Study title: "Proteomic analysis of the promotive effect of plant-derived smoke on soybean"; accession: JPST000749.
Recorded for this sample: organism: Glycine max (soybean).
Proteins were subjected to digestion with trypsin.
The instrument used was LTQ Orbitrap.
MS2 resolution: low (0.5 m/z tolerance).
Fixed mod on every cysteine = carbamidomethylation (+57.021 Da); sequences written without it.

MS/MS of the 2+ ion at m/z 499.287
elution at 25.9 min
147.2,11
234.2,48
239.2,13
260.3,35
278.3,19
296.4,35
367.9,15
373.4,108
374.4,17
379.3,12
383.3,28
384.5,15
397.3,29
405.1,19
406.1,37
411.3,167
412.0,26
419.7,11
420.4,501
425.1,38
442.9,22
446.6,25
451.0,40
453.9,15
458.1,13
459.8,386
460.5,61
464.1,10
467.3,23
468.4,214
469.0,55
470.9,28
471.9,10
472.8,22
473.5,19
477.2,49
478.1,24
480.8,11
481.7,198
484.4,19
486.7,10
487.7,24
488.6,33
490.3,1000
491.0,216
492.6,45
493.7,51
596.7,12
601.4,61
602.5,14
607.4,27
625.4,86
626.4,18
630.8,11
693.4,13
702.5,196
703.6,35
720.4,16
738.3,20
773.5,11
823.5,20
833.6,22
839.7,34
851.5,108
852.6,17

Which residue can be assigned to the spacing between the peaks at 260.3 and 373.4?
A gap of 113.1 fits leucine or isoleucine (L/I), residue mass 113.1.

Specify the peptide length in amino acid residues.
9 residues long.

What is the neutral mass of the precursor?
996.559 Da, i.e. (m/z − 1.00728) × 2.

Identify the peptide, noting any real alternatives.
GTHTLDLIK - very strong, 99%

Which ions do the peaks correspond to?
ion	m/z
parent-H2O++	490.3
y7++	420.4
y6+	702.5
y7-H2O++	411.3
y3+	373.4
b8+	851.5
b6+	625.4
y5+	601.4
y6+ 13C	703.6
y2+	260.3
b3+	296.4
y7+	839.7
y4+	488.6
b4+	397.3
y8++	470.9
b6-H2O+	607.4
b8-H2O+	833.6
b7+	738.3
b6+ 13C	626.4
b8+ 13C	852.6
y3+ 13C	374.4
y5+ 13C	602.5

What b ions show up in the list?
b3, b4, b6, b7 and b8.

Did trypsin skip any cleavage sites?
Missed cleavages: none.